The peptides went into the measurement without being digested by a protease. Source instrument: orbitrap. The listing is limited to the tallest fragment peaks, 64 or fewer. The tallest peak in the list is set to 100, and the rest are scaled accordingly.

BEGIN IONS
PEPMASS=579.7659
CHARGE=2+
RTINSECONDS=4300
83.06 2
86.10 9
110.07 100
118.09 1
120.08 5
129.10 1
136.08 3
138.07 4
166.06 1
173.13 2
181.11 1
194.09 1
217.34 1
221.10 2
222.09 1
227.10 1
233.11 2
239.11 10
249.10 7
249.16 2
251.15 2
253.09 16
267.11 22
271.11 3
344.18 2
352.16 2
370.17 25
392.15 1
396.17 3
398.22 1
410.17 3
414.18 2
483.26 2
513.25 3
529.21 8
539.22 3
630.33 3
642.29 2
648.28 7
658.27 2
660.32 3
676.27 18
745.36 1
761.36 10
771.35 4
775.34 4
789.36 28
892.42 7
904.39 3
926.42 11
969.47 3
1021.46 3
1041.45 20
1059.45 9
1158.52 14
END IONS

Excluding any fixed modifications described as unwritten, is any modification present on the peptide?
Nope.

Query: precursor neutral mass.
The calculation (m/z − 1.00728) × 2 returns 1157.517 Da.

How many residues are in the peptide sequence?
Peptide length = 9 residues.

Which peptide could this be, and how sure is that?
HEFDFIHDV
P(correct): 0.99
Other contenders: none

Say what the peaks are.
imm H = 110.07, b6+ = 789.36, y3+ = 370.17, b2+ = 267.11, b8+ = 1041.45, b5+ = 676.27, int HD = 253.09, parent+ = 1158.52, b7+ = 926.42, a2+ = 239.11, a6+ = 761.36, imm L/I = 86.10, b4+ = 529.21, y7+ = 892.42, b2-H2O+ = 249.10, a5+ = 648.28, imm F = 120.08, b6-H2O+ = 771.35, b3-H2O+ = 396.17, int DFIH = 513.25, y8+ = 1021.46, y5+ = 630.33, int FDF = 410.17, int EFDF = 539.22, int IH = 251.15, y2+ = 233.11, b3+ = 414.18, y4+ = 483.26, b5-H2O+ = 658.27, y3-H2O+ = 352.16, y1+ = 118.09, y6+ = 745.36, int EFD = 392.15, int FIH = 398.22

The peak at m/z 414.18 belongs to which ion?
m/z 414.18 is identified as b3+, representing the first 3 residues (HEF), charge 1+.

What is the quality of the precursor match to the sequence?
The deviation from the calculated m/z of 579.7644 is +2.7 ppm.

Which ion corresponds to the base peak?
m/z 110.07, ion imm H, the immonium ion of histidine.

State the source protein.
Lactadherin (MFGE8, Q08431), residues 167 to 175.